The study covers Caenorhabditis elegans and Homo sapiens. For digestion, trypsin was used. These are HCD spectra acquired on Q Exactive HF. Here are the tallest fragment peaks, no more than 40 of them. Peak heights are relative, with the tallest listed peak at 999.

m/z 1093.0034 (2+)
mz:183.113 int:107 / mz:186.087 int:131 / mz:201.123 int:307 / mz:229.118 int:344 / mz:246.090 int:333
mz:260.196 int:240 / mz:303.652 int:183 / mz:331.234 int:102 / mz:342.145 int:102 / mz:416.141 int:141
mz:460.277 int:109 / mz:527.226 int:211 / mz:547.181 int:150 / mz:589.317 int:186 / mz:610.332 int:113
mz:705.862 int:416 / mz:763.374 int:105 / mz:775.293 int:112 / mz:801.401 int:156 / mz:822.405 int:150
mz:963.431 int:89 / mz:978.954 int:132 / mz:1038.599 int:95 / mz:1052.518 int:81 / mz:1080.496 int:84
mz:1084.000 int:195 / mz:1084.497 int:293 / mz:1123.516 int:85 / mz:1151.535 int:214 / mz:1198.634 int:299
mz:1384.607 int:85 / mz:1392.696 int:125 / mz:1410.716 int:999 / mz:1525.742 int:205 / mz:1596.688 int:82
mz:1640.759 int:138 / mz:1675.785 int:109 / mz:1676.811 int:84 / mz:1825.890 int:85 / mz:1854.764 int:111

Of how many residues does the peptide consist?
Length: 19 residues.

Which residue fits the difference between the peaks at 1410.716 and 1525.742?
gap=115.026; residue=aspartate (D); residue mass=115.027

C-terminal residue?
K, lysine.

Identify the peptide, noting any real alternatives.
EVMNADDPDLQRPDEEAIK, probability 99%

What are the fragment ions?
260.20 (y2), 331.23 (y3), 460.28 (y4), 589.32 (y5), 801.40 (y7), 1198.63 (y10), 1410.72 (y12), 705.86 (y12(2+)), 1525.74 (y13), 763.37 (y13(2+)), 1640.76 (y14), 978.95 (y17(2+)), 229.12 (b2), 775.29 (b7), 1384.61 (b12), 1596.69 (b14), 1854.76 (b16), 1392.70 (y12-H2O), 342.15 (b3-H2O), 527.23 (b5-H2O), 201.12 (a2), 1084.00 (precursor-H2O(2+)), 1084.50 (precursor-NH3(2+)), 186.09 (int(NA)), 246.09 (int(MN)), 416.14 (int(NADD)), 610.33 (int(PDLQR))

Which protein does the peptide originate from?
SNW domain-containing protein 1 (SNW1, Q13573, Homo sapiens), residues 123 to 141.

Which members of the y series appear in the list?
y2, y3, y4, y5, y7, y10, y12, y13, y14 and y17.

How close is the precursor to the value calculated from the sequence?
A theoretical m/z of 1093.0075 puts the error at -3.8 ppm.

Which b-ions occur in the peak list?
b2, b7, b12, b14 and b16.